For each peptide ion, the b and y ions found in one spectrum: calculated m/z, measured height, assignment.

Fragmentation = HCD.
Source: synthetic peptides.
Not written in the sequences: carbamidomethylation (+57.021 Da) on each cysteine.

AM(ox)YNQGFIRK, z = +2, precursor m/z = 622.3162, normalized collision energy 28
147.113;8.3 y1
219.080;31.7 b2
303.214;15.3 y2
382.143;8.5 b3
416.298;5.9 y3
431.748;4.9 y7^2
496.186;4.4 b4
513.280;31.9 y8^2
563.366;6.9 y4
586.798;18.0 y9^2
620.388;44.0 y5
624.245;4.8 b5
748.446;26.6 y6
862.489;40.9 y7
1025.553;100.0 y8
1097.520;3.9 b9

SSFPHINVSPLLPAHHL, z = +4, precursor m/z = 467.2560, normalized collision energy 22
132.102;14.9 y1
136.078;5.8 y3^3
175.071;10.1 b2
269.161;3.3 y2
287.658;66.9 y5^2
344.200;3.4 y6^2
406.220;4.4 y3
449.269;11.8 y8^2
485.243;5.9 b9^2
515.628;4.0 y14^3
533.769;31.3 b10^2
564.651;4.1 y15^3
574.310;100.0 y5
590.311;13.4 b11^2
593.662;4.4 y16^3
882.447;3.3 b8
969.479;9.5 b9

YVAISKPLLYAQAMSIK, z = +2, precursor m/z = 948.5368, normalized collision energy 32
147.113;9.3 y1
260.197;6.1 y2
263.139;72.8 b2
334.176;100.0 b3
347.229;9.8 y3
447.260;8.9 b4
478.269;7.7 y4
534.292;5.1 b5
549.307;9.6 y5
617.847;4.7 y11^2
662.387;2.0 b6
674.387;1.7 b12^2
677.365;8.8 y6
681.894;6.0 y12^2
709.906;3.8 b13^2
725.410;3.7 y13^2
748.402;12.4 y7
781.952;2.7 y14^2
817.471;6.3 y15^2
867.005;2.1 y16^2
911.466;17.1 y8
985.608;2.1 b9
1024.550;9.8 y9
1137.634;4.8 y10
1148.671;2.3 b10
1219.708;2.2 b11
1234.686;88.6 y11
1362.781;9.8 y12
1449.813;22.1 y13
1562.897;2.5 y14
1633.935;3.7 y15

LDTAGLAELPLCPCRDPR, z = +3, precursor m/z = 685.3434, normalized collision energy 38
175.119;17.1 y1
229.118;10.8 b2
272.172;100.0 y2
330.166;3.3 b3
458.225;1.5 b5
585.779;0.7 y9^2
642.321;1.1 y10^2
742.361;2.2 y12^2
798.903;0.9 y13^2
827.414;4.7 y14^2
1170.551;1.0 y9
1254.640;0.5 b12
1483.714;0.7 y12

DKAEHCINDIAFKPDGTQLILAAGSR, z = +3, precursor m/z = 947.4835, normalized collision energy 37
175.119;11.8 y1
244.129;5.6 b2
315.166;5.7 b3
371.153;6.0 b6^2
390.210;7.7 y4
444.209;4.8 b4
461.247;12.9 y5
484.716;3.4 b8^2
542.230;27.3 b9^2
574.331;21.7 y6
581.268;14.4 b5
598.772;4.4 b10^2
634.290;2.9 b11^2
649.857;2.8 y13^2
687.415;17.5 y7
713.904;5.6 y14^2
741.298;10.7 b6
800.499;15.0 y8
854.383;7.6 b7
928.557;13.7 y9
968.425;3.6 b8
1029.605;5.2 y10
1083.452;17.8 b9
1086.627;41.5 y11
1196.536;11.0 b10
1201.654;11.0 y12
1263.642;5.0 y23^2
1267.574;14.2 b11
1298.706;100.0 y13
1414.642;4.9 b12
1426.801;7.3 y14
1542.737;4.0 b13
1573.870;4.0 y15
1644.907;3.9 y16

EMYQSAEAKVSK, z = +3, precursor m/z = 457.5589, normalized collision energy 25
147.113;4.1 y1
231.158;0.6 y4^2
234.145;5.0 y2
261.090;6.3 b2
266.676;7.3 y5^2
331.198;4.8 y6^2
333.213;4.4 y3
366.716;12.7 y7^2
410.232;100.0 y8^2
461.308;2.6 y4
474.261;39.4 y9^2
519.732;0.5 b9^2
532.345;10.8 y5
552.212;0.5 b4
555.793;72.7 y10^2
621.313;4.7 y11^2
661.388;12.2 y6
732.425;7.2 y7
819.457;26.5 y8
947.516;1.2 y9

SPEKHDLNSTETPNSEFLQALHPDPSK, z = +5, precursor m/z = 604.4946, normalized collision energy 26
147.113;24.1 y1
185.092;10.0 b2
234.145;7.1 y2
290.148;18.5 b5^2
331.198;59.5 y3
369.205;9.5 y10^3
446.225;8.7 y4
461.225;11.4 b8^2
496.762;19.8 y9^2
543.277;35.4 y5
546.585;12.3 b15^3
553.304;30.4 y10^2
555.265;31.8 b10^2
560.618;31.5 y15^3
594.300;15.9 y16^3
619.786;35.3 b11^2
626.838;79.0 y11^2
670.310;100.0 b12^2
676.317;13.9 b18^3
680.336;21.2 y6
691.359;14.6 y12^2
734.875;34.6 y13^2
775.858;27.0 b14^2
791.897;15.1 y14^2
819.374;12.0 b15^2
840.423;19.6 y15^2
858.414;11.0 b23^3
864.457;22.4 y8